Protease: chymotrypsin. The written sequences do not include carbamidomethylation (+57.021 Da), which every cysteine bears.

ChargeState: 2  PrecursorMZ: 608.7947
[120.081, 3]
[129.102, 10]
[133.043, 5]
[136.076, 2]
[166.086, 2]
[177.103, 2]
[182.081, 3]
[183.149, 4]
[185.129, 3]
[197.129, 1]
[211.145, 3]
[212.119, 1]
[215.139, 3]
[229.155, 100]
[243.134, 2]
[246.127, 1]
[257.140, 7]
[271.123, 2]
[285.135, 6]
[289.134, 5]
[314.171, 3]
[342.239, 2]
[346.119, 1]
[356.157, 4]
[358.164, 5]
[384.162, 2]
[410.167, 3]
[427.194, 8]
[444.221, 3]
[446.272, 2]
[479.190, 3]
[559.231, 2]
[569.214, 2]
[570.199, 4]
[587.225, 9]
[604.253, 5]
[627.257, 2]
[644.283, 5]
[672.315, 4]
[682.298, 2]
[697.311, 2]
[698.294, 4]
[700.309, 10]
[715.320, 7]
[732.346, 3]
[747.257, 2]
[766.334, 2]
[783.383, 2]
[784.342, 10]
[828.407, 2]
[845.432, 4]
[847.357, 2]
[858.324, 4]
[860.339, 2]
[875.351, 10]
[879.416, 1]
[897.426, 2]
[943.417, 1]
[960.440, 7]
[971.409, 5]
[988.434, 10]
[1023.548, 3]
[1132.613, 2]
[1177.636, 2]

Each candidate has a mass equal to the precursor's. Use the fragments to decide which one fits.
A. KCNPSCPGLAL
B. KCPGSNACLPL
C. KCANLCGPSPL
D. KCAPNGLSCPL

Option B: KCPGSNACLPL. Matched ions (b and y): 1 for A, 8 for B, 3 for C and 4 for D.

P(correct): 0.99
Marked peaks: 229.155 -> y2, 988.434 -> b9, 875.351 -> b8, 587.225 -> internal-PGSNAC, 427.194 -> internal-PGSNA, 960.440 -> a9, 715.320 -> b7, 133.043 -> imm. C(cam), 971.409 -> b9-NH3, 289.134 -> b2, 644.283 -> b6, 358.164 -> b7 2+, 858.324 -> b8-NH3, 356.157 -> internal-PGSN, 698.294 -> b7-NH3, 211.145 -> y2-H2O, 271.123 -> b2-H2O, 342.239 -> y3, 847.357 -> a8, 697.311 -> b7-H2O, 627.257 -> b6-NH3, 346.119 -> internal-NAC